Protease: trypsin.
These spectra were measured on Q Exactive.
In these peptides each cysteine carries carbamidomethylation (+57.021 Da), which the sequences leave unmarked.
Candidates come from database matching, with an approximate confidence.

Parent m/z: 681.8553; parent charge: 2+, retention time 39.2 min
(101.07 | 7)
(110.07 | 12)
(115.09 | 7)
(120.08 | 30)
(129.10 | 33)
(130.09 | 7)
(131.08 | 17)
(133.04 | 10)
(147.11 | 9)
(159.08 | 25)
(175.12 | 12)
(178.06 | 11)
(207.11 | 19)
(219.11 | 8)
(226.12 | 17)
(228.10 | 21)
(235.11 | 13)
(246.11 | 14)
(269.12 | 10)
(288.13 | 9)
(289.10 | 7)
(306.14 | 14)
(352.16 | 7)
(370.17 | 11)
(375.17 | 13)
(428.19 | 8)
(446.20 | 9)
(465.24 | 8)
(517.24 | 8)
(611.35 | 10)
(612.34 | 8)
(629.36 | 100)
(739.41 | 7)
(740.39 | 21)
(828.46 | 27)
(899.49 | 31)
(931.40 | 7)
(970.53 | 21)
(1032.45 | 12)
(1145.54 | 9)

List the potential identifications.
SASFAAAQPGNTLK
Confidence: 0.99
Other possibilities: none

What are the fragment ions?
147.11 = y1; 629.36 = y6; 828.46 = y8; 899.49 = y9; 970.53 = y10; 159.08 = b2; 246.11 = b3; 129.10 = y1-H2O; 130.09 = y1-NH3; 611.35 = y6-H2O; 612.34 = y6-NH3; 739.41 = y7-H2O; 740.39 = y7-NH3; 228.10 = b3-H2O; 375.17 = b4-H2O; 446.20 = b5-H2O; 517.24 = b6-H2O; 131.08 = a2; 207.11 = int(SF-CO); 219.11 = int(FA); 226.12 = int(QP); 235.11 = int(SF); 269.12 = int(PGN); 288.13 = int(ASF-H2O); 306.14 = int(ASF); 370.17 = int(PGNT); 101.07 = immonium Q; 120.08 = immonium F

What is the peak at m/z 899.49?
Peak at m/z 899.49, assigned y9: the last 9 residues (AAQPGNTLK), charge 1+.